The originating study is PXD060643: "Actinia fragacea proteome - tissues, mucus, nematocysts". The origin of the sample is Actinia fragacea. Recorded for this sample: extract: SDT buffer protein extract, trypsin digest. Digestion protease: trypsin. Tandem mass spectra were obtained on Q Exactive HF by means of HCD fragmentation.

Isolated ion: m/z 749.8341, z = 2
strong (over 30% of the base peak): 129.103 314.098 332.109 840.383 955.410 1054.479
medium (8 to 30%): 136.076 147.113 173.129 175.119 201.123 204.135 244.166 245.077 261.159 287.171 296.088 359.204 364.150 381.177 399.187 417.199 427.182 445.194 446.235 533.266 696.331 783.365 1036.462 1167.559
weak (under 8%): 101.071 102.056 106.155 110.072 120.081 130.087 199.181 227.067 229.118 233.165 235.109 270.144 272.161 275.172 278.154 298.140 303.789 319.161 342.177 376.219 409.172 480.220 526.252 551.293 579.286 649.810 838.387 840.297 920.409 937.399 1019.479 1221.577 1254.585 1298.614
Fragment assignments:
* 175.119 = y1
* 359.204 = y3
* 446.235 = y4
* 533.266 = y5
* 696.331 = y6
* 783.365 = y7
* 840.383 = y8
* 955.410 = y9
* 1054.479 = y10
* 1167.559 = y11
* 1254.585 = y12
* 245.077 = b2
* 332.109 = b3
* 445.194 = b4
* 342.177 = y3-NH3
* 937.399 = y9-H2O
* 1036.462 = y10-H2O
* 227.067 = b2-H2O
* 314.098 = b3-H2O
* 427.182 = b4-H2O
* 526.252 = b5-H2O
* 102.056 = a1
* 417.199 = a4
* 173.129 = internal SI-CO
* 201.123 = internal SI
* 136.076 = Y immonium
Match: EDSIVDGSYSSPSR
Reliability: 0.99
Modified residues: none; Calculated mass: 1497.6583 Da; Precursor mass error: -3.1 ppm; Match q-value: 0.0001